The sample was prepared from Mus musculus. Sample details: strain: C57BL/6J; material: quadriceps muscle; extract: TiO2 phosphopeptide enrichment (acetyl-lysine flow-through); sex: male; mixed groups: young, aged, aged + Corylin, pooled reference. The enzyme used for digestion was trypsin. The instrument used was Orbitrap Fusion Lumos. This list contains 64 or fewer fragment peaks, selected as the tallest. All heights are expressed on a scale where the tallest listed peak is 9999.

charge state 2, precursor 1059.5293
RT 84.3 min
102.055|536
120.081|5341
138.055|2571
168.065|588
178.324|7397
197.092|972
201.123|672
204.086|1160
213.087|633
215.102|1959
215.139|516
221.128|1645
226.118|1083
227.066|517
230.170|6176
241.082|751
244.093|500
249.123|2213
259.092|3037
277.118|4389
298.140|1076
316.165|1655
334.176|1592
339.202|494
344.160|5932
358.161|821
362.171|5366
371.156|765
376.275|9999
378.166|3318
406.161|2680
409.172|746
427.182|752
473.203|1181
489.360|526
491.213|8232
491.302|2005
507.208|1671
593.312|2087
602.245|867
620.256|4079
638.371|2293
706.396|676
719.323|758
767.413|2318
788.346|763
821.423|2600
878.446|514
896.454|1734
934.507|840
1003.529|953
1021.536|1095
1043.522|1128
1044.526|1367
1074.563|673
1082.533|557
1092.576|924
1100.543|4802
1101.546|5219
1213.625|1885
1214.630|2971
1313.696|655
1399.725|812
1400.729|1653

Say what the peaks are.
mz,ion
376.275,y(1) +K[+229.1629]
491.302,y(2) +D
638.371,y(3) +F
767.413,y(4) +E
896.454,y(5) +E
1043.522,y(6) +F
1100.543,y(7) +G
1213.625,y(8) +L
1399.725,y(10) +SV
215.102,b(2) +[+42.0106]-AT
362.171,b(3) +F
491.213,b(4) +E
620.256,b(5) +E
719.323,b(6) +V
878.446,y(5)-H2O
1082.533,y(7)-H2O
197.092,b(2)-H2O
344.160,b(3)-H2O
473.203,b(4)-H2O
602.245,b(5)-H2O
788.346,b(7)-H2O
334.176,a(3)
221.128,int(TF-CO)
241.082,int(EE-H2O)
249.123,int(TF)
259.092,int(EE)
277.118,int(FE)
358.161,int(EEV)
378.166,int(TFE)
406.161,int(FEE)
507.208,int(TFEE)
102.055,E immonium
120.081,F immonium
230.170,tag ion
1044.526,y(6) iso1
1101.546,y(7) iso1

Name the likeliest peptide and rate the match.
* [+42.0106]-ATFEEVSVLGFEEFDK[+229.1629] (0.99)

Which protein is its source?
Thioredoxin domain-containing protein 17 (Txndc17, Q9CQM5), residues 2 to 17.

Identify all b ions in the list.
b2, b3, b4, b5 and b6.

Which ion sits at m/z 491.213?
m/z 491.213 is due to b(4), that is, the first 4 residues (ATFE), charge 1+.